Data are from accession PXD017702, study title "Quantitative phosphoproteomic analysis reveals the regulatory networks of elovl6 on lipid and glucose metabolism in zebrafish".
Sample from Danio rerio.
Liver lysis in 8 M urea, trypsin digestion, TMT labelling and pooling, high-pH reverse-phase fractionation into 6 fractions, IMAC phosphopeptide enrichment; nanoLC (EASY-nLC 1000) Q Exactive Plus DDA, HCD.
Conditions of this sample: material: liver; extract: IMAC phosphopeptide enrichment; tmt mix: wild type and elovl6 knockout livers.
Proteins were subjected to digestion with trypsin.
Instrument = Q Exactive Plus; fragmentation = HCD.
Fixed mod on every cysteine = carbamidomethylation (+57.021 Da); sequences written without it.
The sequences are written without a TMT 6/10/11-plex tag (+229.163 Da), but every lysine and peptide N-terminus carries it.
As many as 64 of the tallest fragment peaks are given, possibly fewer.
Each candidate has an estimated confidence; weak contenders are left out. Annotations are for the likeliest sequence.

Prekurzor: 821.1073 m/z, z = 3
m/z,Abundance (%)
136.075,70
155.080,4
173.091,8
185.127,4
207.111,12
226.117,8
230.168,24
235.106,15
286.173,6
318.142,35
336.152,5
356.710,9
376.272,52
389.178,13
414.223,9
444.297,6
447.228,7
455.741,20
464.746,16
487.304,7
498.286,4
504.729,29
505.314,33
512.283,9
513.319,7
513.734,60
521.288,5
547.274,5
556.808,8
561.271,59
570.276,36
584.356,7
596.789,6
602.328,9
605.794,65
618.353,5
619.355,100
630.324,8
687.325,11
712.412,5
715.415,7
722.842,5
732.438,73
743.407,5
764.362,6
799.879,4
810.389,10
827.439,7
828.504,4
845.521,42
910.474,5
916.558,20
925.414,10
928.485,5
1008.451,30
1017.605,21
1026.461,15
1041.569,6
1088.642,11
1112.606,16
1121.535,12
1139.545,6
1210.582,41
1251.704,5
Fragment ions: 376.27 -> y1, 505.31 -> y2, 619.36 -> y3, 732.44 -> y4, 845.52 -> y5, 916.56 -> y6, 1017.61 -> y7, 1088.64 -> y8, 1251.70 -> y9, 444.30 -> b2, 810.39 -> b5, 925.41 -> b6, 1026.46 -> b7, 1139.55 -> b8, 1210.58 -> b9, 487.30 -> y2-H2O, 602.33 -> y3-NH3, 715.42 -> y4-NH3, 513.32 -> b3-H3PO4, 584.36 -> b4-H3PO4, 712.41 -> b5-H3PO4, 827.44 -> b6-H3PO4, 928.49 -> b7-H3PO4, 1008.45 -> b7-H2O, 1041.57 -> b8-H3PO4, 1121.54 -> b8-H2O, 1112.61 -> b9-H3PO4, 155.08 -> internal AT-H2O, 173.09 -> internal AT, 185.13 -> internal LA, 207.11 -> internal AY-CO, 235.11 -> internal AY, 286.17 -> internal TLA, 318.14 -> internal YAT-H2O, 336.15 -> internal YAT, 136.08 -> immonium Y, 230.17 -> tag ion
Putative IDs:
#1 TIS(ph)AQDTLAYATALLNEK | probable, 95%
#2 T(ph)ISAQDTLAYATALLNEK | outside chance, 5%
Too few site-determining ions to place the modification firmly.
Chemical formula: C100[13C]8H180N23[15N]2O37P; Calculated monoisotopic mass: 2460.2919 Da; Precursor error: +3.3 ppm; Explained intensity: 64%; Bonds covered: 14 of 17; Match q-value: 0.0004; From protein: Ubiquitin carboxyl-terminal hydrolase 24 (usp24, F1Q6K1); Position in protein: 2560-2577; Neutral mass: 2460.300 Da